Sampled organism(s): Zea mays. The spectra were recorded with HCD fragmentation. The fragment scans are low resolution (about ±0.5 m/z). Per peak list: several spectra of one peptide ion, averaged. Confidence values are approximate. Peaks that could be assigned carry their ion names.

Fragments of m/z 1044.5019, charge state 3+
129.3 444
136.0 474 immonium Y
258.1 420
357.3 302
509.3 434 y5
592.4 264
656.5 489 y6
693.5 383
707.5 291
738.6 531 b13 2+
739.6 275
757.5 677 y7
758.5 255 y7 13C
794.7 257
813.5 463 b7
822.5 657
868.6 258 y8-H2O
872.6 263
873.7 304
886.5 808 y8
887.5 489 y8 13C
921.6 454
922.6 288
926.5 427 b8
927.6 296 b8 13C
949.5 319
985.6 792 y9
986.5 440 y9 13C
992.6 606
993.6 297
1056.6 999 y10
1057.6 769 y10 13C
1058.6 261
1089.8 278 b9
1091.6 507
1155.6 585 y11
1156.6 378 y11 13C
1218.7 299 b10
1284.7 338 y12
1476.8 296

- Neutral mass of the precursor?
  3130.484 Da, found by subtracting 1.00728 from the m/z and multiplying the difference by 3.

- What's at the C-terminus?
  Lysine, K.

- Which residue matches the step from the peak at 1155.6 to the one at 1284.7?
  Measured gap 129.1 versus residue mass 129.0: a match to glutamate (E).

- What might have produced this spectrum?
  IKEEQGQIYEAADLMQEVAVETFGSM(+15.99)AK (99%)

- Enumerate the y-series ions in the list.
  y5, y6, y7, y8, y9, y10, y11 and y12.

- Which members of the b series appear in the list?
  b7, b8, b9, b10 and b13.

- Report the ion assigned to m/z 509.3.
  Ion y5 is the peak at m/z 509.3: the last 5 residues (GSMAK), charge 1+.

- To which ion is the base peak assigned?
  The peak at m/z 1056.6 is assigned to y10, which represents the last 10 residues (AVETFGSMAK), charge 1+.